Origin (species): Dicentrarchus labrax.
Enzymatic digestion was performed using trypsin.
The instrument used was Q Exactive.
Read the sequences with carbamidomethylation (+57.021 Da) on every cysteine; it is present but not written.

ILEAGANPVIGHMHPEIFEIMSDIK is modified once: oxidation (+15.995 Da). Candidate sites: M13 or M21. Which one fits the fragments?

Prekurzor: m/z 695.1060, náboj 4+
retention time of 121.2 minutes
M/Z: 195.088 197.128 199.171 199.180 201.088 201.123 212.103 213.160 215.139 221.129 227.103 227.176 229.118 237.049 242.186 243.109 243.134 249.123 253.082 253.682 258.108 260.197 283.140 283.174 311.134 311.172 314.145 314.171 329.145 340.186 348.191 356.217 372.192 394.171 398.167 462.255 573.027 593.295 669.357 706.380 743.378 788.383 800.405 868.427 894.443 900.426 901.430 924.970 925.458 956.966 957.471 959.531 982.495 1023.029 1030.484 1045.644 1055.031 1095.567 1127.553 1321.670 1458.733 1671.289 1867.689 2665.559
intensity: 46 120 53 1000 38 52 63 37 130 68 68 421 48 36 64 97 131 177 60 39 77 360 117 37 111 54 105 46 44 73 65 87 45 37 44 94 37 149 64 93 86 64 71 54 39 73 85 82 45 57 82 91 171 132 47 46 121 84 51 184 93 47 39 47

For y5 at 593.295, y8 at 982.495 and y11 at 1321.670, M13 gives a match and placement on M21 gives none. Result: site M13, ILEAGANPVIGHM[Oxidation]HPEIFEIMSDIK.

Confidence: confident
Peaks accounted for:
195.088,internal-GH
197.128,internal-PV
199.180,a2
201.088,internal-EA
201.123,internal-DI-CO
212.103,internal-NP
213.160,internal-VI
215.139,internal-LE-CO
227.103,internal-PE
227.176,b2
229.118,internal-DI
242.186,y2-H2O
243.109,internal-GAN
243.134,internal-LE
258.108,internal-EAG
260.197,y2
283.140,internal-ANP
311.172,internal-NPV
314.145,internal-AGAN
314.171,internal-LEA
329.145,internal-EAGA
340.186,internal-PEI
356.217,b3
462.255,y4
593.295,y5
669.357,b7
706.380,y6
868.427,y15-CH4SO^2+
900.426,y15^2+
924.970,y16-CH4SO^2+
956.966,y16^2+
957.471,y16^2+ M+1
982.495,y8
1023.029,y18-CH4SO^2+
1055.031,y18^2+
1095.567,y9
1321.670,y11
1458.733,y12